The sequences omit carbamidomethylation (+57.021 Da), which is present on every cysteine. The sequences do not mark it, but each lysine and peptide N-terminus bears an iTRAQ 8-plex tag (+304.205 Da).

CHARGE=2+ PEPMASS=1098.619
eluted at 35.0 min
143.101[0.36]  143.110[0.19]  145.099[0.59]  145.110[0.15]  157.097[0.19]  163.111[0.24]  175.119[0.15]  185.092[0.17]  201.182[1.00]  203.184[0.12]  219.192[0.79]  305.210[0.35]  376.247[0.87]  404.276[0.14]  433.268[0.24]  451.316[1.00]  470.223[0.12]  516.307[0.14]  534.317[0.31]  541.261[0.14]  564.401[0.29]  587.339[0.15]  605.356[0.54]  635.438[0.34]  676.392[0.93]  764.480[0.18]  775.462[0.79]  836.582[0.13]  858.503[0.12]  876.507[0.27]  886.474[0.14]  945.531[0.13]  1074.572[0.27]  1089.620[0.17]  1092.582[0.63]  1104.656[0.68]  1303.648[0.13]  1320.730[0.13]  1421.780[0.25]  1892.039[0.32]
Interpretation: AGTAAVTSEPSGVEALK - high, 99%
Molecular formula: C81[13C]14H162N24[15N]2O32
Calculated mass: 2195.2259 Da
Intensity explained: 68%
Precursor neutral mass: 2195.223 Da
Labelled peaks: {"y1": 451.316, "y2": 564.401, "y3": 635.438, "y4": 764.480, "y8": 1104.656, "y10": 1320.730, "y11": 1421.780, "b1": 376.247, "b2": 433.268, "b3": 534.317, "b4": 605.356, "b5": 676.392, "b6": 775.462, "b7": 876.507, "b9": 1092.582, "b3-H2O": 516.307, "b4-H2O": 587.339, "b7-H2O": 858.503, "b8-H2O": 945.531, "b9-H2O": 1074.572, "precursor-H2O^2": 1089.620, "int GV": 157.097, "int PS": 185.092, "int PSGVE": 470.223, "int PSGVEA": 541.261, "cleaved tag": 305.210}

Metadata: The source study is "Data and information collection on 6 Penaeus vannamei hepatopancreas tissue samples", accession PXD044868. organism=Penaeus vannamei. Sample conditions: material: hepatopancreas; treatment: white spot syndrome virus infection; time: 12 h post infection. Digestion: trypsin. For these measurements the instrument was Q Exactive HF.